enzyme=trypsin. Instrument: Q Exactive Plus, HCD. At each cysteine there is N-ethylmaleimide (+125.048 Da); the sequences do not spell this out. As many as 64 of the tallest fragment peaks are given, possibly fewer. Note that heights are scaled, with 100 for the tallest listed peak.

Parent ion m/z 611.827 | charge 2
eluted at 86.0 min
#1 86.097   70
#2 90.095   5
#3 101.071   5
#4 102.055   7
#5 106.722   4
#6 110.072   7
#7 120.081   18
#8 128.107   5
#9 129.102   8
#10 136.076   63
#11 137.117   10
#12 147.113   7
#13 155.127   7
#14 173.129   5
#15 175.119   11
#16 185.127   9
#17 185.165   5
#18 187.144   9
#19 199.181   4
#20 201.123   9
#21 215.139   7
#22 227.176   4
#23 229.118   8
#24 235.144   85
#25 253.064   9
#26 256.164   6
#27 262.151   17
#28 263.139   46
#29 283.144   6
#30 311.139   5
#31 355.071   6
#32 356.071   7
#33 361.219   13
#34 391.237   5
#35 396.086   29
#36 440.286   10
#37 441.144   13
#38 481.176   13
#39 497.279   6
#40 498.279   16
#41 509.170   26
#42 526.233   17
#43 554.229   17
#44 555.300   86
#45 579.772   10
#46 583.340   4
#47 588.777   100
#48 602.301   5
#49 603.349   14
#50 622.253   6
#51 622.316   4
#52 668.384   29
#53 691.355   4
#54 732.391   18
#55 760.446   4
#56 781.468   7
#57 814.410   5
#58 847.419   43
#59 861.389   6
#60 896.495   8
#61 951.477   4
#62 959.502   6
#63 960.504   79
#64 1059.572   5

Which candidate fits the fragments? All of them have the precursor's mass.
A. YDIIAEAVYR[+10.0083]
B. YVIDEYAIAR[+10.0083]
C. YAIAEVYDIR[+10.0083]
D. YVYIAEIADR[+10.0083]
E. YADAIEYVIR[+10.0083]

The peptide is YVIDEYAIAR[+10.0083] (B). The matched b and y ions number 2 for A, 9 for B, 2 for C, 4 for D and 2 for E.

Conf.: probable, 90%
Marked peaks: 86.10 (imm. L/I); 102.06 (imm. E); 136.08 (imm. Y); 185.13 (y1); 201.12 (internal ID-CO); 229.12 (internal ID); 235.14 (a2); 256.16 (y2); 263.14 (b2); 440.29 (y4); 603.35 (y5); 732.39 (y6); 847.42 (y7); 960.50 (y8); 1059.57 (y9)